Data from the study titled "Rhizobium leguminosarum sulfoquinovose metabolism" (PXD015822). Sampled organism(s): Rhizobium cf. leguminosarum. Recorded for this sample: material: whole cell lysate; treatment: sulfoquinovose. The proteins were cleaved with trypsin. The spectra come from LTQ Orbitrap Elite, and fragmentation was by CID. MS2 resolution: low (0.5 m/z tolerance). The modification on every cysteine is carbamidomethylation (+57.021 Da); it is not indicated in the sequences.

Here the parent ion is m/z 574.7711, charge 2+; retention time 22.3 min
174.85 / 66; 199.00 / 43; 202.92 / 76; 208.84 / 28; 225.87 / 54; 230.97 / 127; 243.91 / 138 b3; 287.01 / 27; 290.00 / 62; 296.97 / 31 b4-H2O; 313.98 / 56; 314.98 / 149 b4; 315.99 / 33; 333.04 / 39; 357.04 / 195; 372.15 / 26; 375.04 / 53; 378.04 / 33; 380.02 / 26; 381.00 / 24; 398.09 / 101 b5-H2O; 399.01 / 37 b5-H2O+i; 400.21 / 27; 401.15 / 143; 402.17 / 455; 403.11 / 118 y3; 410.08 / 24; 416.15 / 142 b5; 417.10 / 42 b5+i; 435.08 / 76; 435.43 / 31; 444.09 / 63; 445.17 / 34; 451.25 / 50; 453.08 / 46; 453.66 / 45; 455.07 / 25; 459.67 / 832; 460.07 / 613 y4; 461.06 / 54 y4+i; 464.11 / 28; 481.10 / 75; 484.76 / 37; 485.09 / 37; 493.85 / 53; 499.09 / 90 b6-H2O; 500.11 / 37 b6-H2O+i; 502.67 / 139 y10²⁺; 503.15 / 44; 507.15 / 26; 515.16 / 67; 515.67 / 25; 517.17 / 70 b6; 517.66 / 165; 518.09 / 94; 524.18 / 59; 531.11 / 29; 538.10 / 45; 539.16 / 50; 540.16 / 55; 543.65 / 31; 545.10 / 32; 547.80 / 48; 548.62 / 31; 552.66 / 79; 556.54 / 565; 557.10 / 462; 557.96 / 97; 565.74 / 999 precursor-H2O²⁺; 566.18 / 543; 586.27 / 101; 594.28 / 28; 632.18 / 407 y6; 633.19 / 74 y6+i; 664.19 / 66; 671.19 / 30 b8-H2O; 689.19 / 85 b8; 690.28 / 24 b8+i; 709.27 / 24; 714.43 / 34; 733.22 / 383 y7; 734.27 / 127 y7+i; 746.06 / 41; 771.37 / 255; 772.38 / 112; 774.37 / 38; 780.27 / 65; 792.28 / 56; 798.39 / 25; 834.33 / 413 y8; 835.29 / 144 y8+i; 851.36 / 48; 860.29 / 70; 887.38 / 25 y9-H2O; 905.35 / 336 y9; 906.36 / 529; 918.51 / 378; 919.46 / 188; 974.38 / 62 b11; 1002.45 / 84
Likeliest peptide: SGVATTGDGPMR (prob. 99%)
Modified residues: none | Chemical formula: C45H77N15O18S | Matched intensity: 39% | Backbone bonds with an ion: 8 of 11 | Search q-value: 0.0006 | Neutral mass: 1147.528 Da